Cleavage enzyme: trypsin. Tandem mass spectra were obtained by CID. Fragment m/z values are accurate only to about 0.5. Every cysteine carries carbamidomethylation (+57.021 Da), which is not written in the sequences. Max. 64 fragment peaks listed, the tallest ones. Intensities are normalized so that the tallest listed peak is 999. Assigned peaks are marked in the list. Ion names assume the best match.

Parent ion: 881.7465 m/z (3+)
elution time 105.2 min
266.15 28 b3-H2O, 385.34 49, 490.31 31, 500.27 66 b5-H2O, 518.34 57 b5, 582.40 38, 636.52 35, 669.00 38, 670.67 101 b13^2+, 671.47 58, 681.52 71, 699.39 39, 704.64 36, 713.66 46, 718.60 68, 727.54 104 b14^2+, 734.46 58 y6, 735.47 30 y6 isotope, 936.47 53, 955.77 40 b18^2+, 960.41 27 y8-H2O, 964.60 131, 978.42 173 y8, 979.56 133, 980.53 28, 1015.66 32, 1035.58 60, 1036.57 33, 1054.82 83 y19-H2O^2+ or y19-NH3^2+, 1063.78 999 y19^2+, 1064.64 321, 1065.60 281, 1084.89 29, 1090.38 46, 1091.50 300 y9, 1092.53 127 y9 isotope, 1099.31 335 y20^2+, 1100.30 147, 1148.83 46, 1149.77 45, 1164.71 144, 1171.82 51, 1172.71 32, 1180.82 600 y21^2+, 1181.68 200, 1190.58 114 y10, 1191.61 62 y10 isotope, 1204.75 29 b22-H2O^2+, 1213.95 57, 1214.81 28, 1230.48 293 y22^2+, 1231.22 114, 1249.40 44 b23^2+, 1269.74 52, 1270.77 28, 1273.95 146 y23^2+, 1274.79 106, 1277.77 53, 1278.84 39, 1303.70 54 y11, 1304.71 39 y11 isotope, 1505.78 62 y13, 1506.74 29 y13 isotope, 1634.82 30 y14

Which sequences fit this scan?
PSVYAPASVHESDLVLEDEEEEAK
Posterior probability: 99%

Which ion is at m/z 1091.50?
The peak at m/z 1091.50 belongs to y9, i.e. the last 9 residues (LEDEEEEAK), charge 1+.

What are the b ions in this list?
b5, b13, b14, b18 and b23.

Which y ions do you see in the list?
y6, y8, y9, y10, y11, y13, y14, y19, y20, y21, y22 and y23.